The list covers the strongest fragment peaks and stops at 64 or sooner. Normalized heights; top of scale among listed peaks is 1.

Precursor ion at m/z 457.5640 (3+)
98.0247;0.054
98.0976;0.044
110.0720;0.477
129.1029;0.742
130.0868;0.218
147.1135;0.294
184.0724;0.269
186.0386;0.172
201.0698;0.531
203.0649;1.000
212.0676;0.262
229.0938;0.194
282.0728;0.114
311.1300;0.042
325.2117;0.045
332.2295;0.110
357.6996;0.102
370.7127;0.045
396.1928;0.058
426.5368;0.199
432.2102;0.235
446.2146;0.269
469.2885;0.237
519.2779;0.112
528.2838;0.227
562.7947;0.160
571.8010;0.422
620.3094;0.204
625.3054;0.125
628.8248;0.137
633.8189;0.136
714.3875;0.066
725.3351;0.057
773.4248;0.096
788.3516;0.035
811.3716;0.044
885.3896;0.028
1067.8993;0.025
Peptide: NNSSVERDHGKK
ID confidence: 99%
Alternatives: nothing close
Elemental formula: C54H91N21O21 | Calculated mass: 1369.6698 Da | Source protein: CDKN2A-interacting protein (Cdkn2aip, Q8BI72) | Taxon: Mus musculus | Order taken from the database: S4-E6, R7-D8, G10-K11
Ion assignments: 147.1135: y1, 332.2295: y3, 469.2885: y4, 370.7127: y6(2+), 528.2838: y9(2+), 571.8010: y10(2+), 628.8248: y11(2+), 229.0938: b2, 129.1029: y1-H2O, 130.0868: y1-NH3, 519.2779: y9-H2O(2+), 562.7947: y10-H2O(2+), 620.3094: y11-NH3(2+), 212.0676: b2-NH3, 110.0720: imm H

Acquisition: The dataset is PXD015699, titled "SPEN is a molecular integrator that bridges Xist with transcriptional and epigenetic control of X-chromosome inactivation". The sample is from Mus musculus. Sample details: material: nuclear extract; extract: GFP-trap immunoprecipitate. The digest was prepared with trypsin. Acquired on Q Exactive HF-X with HCD.